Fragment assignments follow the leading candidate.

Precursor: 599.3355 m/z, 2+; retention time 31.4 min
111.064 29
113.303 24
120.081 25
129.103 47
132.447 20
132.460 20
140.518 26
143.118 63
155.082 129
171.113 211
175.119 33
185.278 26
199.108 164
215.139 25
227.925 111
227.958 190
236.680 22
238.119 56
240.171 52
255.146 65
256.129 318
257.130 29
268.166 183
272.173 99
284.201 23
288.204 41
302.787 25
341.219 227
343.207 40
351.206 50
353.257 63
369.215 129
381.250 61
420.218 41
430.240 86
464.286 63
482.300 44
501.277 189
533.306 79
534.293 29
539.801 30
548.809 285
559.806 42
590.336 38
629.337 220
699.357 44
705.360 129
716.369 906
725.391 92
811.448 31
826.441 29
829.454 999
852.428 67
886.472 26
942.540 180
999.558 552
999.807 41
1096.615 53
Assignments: {"155.082": "int PG", "171.113": "a2+", "175.119": "y1+", "199.108": "b2+", "238.119": "b3-H2O+", "255.146": "y2-NH3+", "256.129": "b3+", "268.166": "int PGI", "272.173": "y2+", "341.219": "a4+", "343.207": "y3+", "351.206": "b4-H2O+", "369.215": "b4+", "381.250": "int PGIL", "430.240": "y4+", "464.286": "b5-H2O+", "482.300": "b5+", "501.277": "y5+", "539.801": "y11-H2O++", "548.809": "y11++", "590.336": "precursor-H2O++", "629.337": "y6+", "716.369": "y7+", "811.448": "y8-H2O+", "829.454": "y8+", "942.540": "y9+", "999.558": "y10+", "1096.615": "y11+"}
Best match: TPGILSQASAPR - 99%
Mods: none
Chemical formula: C51H88N16O17
Monoisotopic mass: 1196.6513 Da
Intensity explained: 79%
Bonds covered: 11 of 11
Measured neutral mass: 1196.656 Da
Residues the ladder does not order: none

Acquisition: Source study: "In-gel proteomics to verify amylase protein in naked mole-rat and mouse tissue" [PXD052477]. Organisms in this study: Mus musculus and Heterocephalus glaber. Sample conditions: extract: in-gel tryptic digest. The digestion used trypsin. MS instrument: Orbitrap Exploris 480 | fragmentation: HCD.